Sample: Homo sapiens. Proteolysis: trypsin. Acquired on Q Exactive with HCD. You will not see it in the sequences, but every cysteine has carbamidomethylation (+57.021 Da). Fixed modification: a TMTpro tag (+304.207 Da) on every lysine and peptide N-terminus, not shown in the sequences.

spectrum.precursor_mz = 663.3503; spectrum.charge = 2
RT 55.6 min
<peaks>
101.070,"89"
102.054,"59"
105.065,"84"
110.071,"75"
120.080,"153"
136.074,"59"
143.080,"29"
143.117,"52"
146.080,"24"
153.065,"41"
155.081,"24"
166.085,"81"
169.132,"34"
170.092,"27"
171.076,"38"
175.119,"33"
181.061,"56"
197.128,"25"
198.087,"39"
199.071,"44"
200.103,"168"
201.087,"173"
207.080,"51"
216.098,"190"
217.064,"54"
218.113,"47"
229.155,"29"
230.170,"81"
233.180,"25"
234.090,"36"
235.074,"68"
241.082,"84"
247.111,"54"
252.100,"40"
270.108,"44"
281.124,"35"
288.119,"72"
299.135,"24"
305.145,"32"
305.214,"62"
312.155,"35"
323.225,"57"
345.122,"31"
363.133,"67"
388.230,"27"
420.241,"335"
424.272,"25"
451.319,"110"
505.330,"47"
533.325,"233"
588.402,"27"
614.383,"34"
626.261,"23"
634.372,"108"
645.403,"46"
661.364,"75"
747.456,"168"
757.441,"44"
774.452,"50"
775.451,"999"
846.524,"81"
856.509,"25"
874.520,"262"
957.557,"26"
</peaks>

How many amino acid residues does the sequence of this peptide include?
The peptide has 9 residues.

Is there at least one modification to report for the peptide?
Yes, as follows: oxidation on M6.

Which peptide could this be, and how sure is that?
DIELVM(ox)SQA
Estimated probability: 99%

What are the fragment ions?
| m/z | ion |
|---|---|
| 218.113 | y2 |
| 305.145 | y3 |
| 420.241 | b1 |
| 533.325 | b2 |
| 775.451 | b4 |
| 874.520 | b5 |
| 200.103 | y2-H2O |
| 201.087 | y2-NH3 |
| 288.119 | y3-NH3 |
| 757.441 | b4-H2O |
| 856.509 | b5-H2O |
| 957.557 | b6-CH4SO |
| 505.330 | a2 |
| 634.372 | a3 |
| 747.456 | a4 |
| 846.524 | a5 |
| 198.087 | int SQ-H2O |
| 207.080 | int M(ox)S-CO |
| 216.098 | int SQ |
| 217.064 | int M(ox)S-H2O |
| 235.074 | int M(ox)S |
| 247.111 | int VM(ox) |
| 345.122 | int M(ox)SQ-H2O |
| 363.133 | int M(ox)SQ |
| 101.070 | imm. Q |
| 102.054 | imm. E |
| 305.214 | intact tag |